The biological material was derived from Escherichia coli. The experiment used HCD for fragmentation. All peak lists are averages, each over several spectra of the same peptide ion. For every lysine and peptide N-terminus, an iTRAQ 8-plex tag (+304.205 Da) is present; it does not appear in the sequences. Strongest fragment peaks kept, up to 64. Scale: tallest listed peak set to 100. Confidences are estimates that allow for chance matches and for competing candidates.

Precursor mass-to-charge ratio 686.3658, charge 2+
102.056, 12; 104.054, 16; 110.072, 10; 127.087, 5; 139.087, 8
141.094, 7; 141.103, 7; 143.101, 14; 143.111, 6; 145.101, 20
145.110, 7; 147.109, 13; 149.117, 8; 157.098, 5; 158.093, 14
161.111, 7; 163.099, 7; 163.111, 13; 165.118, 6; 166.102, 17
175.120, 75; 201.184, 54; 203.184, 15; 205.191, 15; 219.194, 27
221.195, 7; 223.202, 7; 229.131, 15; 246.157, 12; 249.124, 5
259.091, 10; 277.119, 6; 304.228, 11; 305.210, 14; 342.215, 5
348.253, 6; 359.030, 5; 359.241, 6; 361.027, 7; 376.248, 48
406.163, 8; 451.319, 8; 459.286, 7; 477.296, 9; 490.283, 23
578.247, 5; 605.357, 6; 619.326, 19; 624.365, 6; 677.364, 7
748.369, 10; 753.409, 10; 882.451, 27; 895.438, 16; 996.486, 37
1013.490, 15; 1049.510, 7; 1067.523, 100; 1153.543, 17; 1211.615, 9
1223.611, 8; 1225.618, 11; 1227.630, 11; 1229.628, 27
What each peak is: y(1) = 175.120; b(1) = 376.248; y(8) = 996.486; b(5) = 882.451; y(4) = 490.283; y(5) = 619.326; M immonium = 104.054; y(7) = 895.438; y(2)-NH3 = 229.131; b(6) = 1013.490; y(1)-NH3 = 158.093; tag ion = 305.210; E immonium = 102.056; y(2) = 246.157; int. EE = 259.091; b(4) = 753.409; y(6) = 748.369; b(2) = 477.296; int. FEE = 406.163; b(2)-H2O = 459.286; parent-H2O++ = 677.364; b(3) = 624.365; int. FE = 277.119; a(1) = 348.253; y(3) = 359.241; int. TF = 249.124; y(3)-NH3 = 342.215
Suggested sequence: ATFEEMIAR (99%)
Calculated monoisotopic mass: 1370.7171 Da
Share of listed intensity explained: 46%
Bonds covered: 8 of 8
Taxon: Escherichia coli
Residues the ladder does not order: none